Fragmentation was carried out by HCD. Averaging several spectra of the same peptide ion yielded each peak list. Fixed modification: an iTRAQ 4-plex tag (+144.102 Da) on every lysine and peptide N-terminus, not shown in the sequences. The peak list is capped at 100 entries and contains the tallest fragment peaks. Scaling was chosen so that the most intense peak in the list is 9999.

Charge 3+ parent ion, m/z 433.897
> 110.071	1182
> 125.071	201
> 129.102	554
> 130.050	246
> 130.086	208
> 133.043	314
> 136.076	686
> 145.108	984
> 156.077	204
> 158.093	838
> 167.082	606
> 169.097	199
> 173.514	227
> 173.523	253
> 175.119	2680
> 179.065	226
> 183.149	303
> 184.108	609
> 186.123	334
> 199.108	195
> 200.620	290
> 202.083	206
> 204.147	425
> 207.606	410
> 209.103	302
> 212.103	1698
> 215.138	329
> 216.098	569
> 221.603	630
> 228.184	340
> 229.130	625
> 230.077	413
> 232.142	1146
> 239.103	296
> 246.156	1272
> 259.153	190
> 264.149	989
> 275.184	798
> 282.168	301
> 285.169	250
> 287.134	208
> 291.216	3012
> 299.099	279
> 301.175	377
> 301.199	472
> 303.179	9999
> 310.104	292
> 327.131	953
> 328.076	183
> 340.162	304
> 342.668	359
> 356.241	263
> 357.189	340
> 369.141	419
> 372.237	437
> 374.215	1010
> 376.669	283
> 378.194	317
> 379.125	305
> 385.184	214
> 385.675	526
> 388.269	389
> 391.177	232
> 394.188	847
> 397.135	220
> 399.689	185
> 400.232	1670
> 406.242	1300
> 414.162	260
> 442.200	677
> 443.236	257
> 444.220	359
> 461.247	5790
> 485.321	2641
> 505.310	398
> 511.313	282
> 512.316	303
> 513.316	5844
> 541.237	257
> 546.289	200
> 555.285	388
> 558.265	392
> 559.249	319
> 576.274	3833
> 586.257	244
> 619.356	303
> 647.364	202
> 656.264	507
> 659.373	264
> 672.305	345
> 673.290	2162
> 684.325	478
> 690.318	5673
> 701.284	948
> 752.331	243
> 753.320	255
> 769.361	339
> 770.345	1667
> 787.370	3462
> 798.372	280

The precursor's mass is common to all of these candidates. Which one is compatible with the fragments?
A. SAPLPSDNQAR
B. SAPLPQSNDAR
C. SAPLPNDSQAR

Best fit: C
Tally of matched b and y ions: 10 for A, 9 for B and 12 for C.

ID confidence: confident, 99%
Assigned peaks:
tag ion	145.108
y1-NH3	158.093
int AP	169.097
y1	175.119
int PN-CO	184.108
int ND-CO	202.083
a1	204.147
int PN	212.103
int SQ	216.098
y2-NH3	229.130
int ND	230.077
b1	232.142
y2	246.156
a2	275.184
b2-H2O	285.169
int SQA	287.134
b2	303.179
int PND	327.131
y3-NH3	357.189
a3	372.237
y3	374.215
y7-H2O²⁺	385.184
y7-NH3²⁺	385.675
y7²⁺	394.188
b3	400.232
int PNDS	414.162
y4-H2O	443.236
y4-NH3	444.220
y4	461.247
a4	485.321
b4	513.316
y5-H2O	558.265
y5-NH3	559.249
y5	576.274
y6-H2O	672.305
y6-NH3	673.290
y6	690.318
y7-H2O	769.361
y7-NH3	770.345
y7	787.370